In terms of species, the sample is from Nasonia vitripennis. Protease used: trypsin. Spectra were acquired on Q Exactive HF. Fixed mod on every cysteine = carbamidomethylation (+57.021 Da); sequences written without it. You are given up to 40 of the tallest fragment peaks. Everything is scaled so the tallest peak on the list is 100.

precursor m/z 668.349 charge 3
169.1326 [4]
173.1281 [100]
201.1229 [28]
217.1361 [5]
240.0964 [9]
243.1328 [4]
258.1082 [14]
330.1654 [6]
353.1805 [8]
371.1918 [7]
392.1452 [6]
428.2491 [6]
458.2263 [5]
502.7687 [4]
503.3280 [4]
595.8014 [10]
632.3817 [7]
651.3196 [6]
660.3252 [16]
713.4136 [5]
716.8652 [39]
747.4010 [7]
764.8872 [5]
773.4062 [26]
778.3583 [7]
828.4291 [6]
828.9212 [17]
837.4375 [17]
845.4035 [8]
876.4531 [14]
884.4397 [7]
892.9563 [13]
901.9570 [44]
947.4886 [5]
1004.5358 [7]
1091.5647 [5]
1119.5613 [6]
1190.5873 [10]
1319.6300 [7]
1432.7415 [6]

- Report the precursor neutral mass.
  Take the m/z, subtract 1.00728, multiply what remains by 3, and you get 2002.025 Da.

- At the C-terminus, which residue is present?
  Lysine [K].

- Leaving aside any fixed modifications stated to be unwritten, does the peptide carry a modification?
  Negative.

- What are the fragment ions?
  a2 173.13; b2 201.12; int. EQ-H2O 240.10; int. IE 243.13; int. EQ 258.11; b3 330.17; int. IEQ-H2O 353.18; int. IEQ 371.19; b4 458.23; y8++ 502.77; y4 503.33; y10++ 595.80; y11-H2O++ 651.32; y11++ 660.33; y12++ 716.87; y6 747.40; y13-NH3++ 764.89; y13++ 773.41; y14-H2O++ 828.43; y14-NH3++ 828.92; y14++ 837.44; y15-H2O++ 892.96; y15++ 901.96; y8 1004.54; y9 1119.56; y10 1190.59; y11 1319.63; y12 1432.74

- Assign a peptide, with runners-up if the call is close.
  #1 SIEQILEADKEDESLRK (confident, 99%)